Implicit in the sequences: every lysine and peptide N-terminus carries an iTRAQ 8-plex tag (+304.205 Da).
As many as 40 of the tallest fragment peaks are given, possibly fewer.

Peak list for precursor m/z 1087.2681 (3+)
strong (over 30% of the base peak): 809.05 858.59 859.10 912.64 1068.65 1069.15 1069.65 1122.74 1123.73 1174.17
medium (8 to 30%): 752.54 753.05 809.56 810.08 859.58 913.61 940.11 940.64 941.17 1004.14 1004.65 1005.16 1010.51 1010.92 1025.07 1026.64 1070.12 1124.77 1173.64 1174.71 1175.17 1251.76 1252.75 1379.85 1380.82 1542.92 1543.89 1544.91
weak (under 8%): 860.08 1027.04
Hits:
1) KLAQQYYLVYQEPIPTAQLVQ[+0.9840]R as its M+1 isotope (prob. 0.65)
2) KLAQ[+0.9840]QYYLVYQEPIPTAQLVQR as its M+1 isotope (prob. 0.05)
Observed mass: 3258.782 Da (M+1 peak)
Peaks accounted for (best match):
* 1026.64 = y9
* 752.54 = b7++
* 809.05 = b8++
* 858.59 = b9++
* 940.11 = b10++
* 1004.14 = b11++
* 1068.65 = b12++
* 1173.64 = b14++
* 1542.92 = b21++

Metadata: Sample organism: Rattus norvegicus. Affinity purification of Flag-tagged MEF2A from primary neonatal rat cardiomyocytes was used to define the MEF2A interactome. Sample conditions: strain: Sprague Dawley; material: primary neonatal cardiomyocytes; treatment: anti-Flag immunoprecipitation; medium: DMEM/F12 with 10% fetal bovine serum; mixed conditions: 3 Flag-MEF2A transfected and 3 non-transfected control IPs. Enzymatic digestion was performed using trypsin. Setup: Orbitrap Fusion, CID. Fragment tolerance: 0.5 m/z.